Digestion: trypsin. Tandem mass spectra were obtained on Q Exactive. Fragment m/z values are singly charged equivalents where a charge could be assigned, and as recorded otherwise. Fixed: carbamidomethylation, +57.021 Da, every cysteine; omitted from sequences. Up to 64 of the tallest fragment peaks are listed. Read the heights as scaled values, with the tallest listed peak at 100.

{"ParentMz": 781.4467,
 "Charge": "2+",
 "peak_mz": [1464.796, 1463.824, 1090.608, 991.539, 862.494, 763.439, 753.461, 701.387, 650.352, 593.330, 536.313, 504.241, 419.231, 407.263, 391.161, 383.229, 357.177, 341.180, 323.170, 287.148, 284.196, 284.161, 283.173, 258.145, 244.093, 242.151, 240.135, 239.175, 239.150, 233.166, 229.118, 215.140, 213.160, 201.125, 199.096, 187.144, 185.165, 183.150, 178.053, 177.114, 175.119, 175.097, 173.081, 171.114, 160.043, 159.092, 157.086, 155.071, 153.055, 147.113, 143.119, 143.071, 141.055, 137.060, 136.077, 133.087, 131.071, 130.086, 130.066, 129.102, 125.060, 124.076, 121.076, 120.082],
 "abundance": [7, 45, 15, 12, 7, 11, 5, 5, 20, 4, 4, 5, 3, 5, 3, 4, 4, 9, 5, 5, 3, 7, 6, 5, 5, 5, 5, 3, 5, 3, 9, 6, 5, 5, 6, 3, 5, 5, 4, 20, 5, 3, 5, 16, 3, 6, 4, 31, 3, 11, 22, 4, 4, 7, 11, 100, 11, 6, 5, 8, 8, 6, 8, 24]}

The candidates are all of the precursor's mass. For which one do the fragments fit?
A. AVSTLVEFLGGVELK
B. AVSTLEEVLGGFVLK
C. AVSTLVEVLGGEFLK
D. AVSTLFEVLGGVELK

Candidate C, AVSTLVEVLGGEFLK. Ion types: b and y; matched: 6 for A, 4 for B, 11 for C and 4 for D.

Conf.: 99%
Peak annotations:
ion	m/z
y1 +K	147.113
y3 +FL	407.263
y4 +E	536.313
y5 +G	593.330
y6 +G	650.352
y7 +L	763.439
y8 +V	862.494
y9 +E	991.539
y10 +V	1090.608
b2 +AV	171.114
b3 +S	258.145
y1-H2O	129.102
y1-NH3	130.086
b3-H2O	240.135
b4-H2O	341.180
a2	143.119
int. GGE	244.093
int. LGGE	357.177
int. GGEF	391.161
immonium F	120.082